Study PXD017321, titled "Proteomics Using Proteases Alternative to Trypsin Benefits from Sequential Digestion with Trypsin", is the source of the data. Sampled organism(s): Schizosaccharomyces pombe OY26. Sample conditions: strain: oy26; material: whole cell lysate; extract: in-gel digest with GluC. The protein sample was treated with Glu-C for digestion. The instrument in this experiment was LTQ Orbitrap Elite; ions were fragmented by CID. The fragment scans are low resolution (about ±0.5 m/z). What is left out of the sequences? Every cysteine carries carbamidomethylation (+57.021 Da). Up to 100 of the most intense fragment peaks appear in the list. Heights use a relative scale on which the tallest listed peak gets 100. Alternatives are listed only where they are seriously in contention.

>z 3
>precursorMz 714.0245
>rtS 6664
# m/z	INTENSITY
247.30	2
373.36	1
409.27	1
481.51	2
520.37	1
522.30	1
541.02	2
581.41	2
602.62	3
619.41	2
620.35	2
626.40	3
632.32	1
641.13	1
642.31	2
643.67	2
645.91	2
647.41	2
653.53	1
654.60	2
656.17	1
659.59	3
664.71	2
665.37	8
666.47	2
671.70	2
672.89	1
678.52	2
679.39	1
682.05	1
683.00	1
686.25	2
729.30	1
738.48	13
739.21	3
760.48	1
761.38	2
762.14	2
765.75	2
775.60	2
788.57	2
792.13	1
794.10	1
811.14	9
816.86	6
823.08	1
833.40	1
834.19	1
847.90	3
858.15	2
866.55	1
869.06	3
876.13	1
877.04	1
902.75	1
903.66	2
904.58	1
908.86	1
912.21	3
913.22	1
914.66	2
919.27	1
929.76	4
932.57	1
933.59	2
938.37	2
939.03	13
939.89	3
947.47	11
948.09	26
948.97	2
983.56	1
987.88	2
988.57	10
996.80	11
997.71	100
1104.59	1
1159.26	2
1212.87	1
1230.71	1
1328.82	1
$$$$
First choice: FDFVGVPAPFTKSQVDSAVE
Probability correct: 99%
Could also be: none found
Chemical formula: C99H146N22O31
Intensity explained: 20%
Backbone bonds with an ion: 7 of 19
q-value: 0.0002
Measured neutral mass: 2139.052 Da
Order not fixed by the main ion series: F1-V4, G5-V6, P7-A8, P9-Q14, D16-S17, V19-E20
Annotation: y14^2 at 738.48, b18^2 at 947.47, y19^2 or b19^2 at 996.80, b15^2 at 811.14, b6 at 665.37, y16^2 at 816.86, b17^2 at 912.21, y12^2 at 654.60, b14^2 at 761.38, b6+i at 666.47